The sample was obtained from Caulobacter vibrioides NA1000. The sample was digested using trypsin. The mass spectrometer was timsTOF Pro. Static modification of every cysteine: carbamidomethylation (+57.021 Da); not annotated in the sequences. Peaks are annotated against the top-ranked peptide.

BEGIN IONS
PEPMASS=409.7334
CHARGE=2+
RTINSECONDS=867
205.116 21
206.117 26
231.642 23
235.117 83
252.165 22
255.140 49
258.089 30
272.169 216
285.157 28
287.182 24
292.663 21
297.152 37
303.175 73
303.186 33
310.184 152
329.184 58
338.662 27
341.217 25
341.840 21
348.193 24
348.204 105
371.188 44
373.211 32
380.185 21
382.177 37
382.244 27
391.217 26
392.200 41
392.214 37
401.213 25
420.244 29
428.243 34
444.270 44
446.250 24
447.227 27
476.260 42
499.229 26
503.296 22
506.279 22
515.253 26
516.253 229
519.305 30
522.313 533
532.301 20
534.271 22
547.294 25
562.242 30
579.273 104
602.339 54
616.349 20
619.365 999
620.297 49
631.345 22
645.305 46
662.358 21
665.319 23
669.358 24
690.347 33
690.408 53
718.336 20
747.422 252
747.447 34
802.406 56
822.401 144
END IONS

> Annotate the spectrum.
272.169 = y2 +PR; 522.313 = y4 +LH; 619.365 = y5 +P; 310.184 = y5^2+; 690.408 = y6 +A; 747.422 = y7 +G; 297.152 = b4; 547.294 = b6 +LH; 255.140 = y2-NH3; 391.217 = y3-H2O; 392.200 = y3-NH3; 602.339 = y5-NH3; 401.213 = prec-NH3^2+; 235.117 = HP internal; 348.204 = PLH internal

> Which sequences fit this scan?
- AGAPLHPR | 99%

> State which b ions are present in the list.
b4 and b6.

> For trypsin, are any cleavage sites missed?
None.